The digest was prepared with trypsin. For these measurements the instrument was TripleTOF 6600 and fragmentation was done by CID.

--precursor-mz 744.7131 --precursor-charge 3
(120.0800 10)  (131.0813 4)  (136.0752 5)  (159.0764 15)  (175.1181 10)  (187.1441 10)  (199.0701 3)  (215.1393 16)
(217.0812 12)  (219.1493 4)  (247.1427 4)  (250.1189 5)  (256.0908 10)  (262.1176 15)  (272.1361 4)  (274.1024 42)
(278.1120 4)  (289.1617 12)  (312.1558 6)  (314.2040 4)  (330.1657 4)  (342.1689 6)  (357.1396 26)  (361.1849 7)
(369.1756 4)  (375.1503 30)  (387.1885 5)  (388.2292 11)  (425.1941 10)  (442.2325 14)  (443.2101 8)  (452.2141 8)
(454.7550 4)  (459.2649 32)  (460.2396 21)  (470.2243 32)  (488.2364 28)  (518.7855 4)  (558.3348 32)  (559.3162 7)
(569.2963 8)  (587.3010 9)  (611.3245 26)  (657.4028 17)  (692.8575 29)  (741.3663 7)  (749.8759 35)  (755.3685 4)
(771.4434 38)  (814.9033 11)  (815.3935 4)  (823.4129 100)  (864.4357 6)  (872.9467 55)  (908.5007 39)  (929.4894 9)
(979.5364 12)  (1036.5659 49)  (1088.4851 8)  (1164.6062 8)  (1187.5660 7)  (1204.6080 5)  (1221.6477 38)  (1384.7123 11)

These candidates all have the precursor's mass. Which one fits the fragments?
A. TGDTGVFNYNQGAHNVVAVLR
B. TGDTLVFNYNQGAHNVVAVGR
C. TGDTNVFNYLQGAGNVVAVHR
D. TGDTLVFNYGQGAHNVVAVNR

Result: D, TGDTLVFNYGQGAHNVVAVNR. Counting the matched b and y ions gives 5 for A, 15 for B, 6 for C and 26 for D.

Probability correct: 99%
Fragment ions:
y15++	823.41
y16++	872.95
y10	1036.57
b3	274.10
y8	908.50
y7	771.44
y12	1221.65
y14++	749.88
y4	459.26
y5	558.33
b5-H2O	470.22
b4	375.15
y13++	692.86
b5	488.24
y12++	611.32
b4-H2O	357.14
a5	460.24
y6	657.40
int(TL)	215.14
int(FN)	262.12
b2	159.08
int(DT)	217.08
y2	289.16
y9	979.54
y15-NH3++	814.90
y3	388.23
y13	1384.71
F immonium	120.08
int(TL-CO)	187.14
y1	175.12
b3-H2O	256.09
y17++	929.49
b6	587.30
y11	1164.61
b6-H2O	569.30
y14-NH3++	741.37
int(VFN)	361.18
y16-NH3++	864.44
int(DTL-H2O)	312.16
int(GDTL)	387.19
int(NY-CO)	250.12
Y immonium	136.08
y12-NH3	1204.61
int(NY)	278.11
y10++	518.79
int(VF)	247.14
int(TLV)	314.20
a2	131.08
int(VF-CO)	219.15
int(DTL)	330.17
y8++	454.76
y2-NH3	272.14
int(DT-H2O)	199.07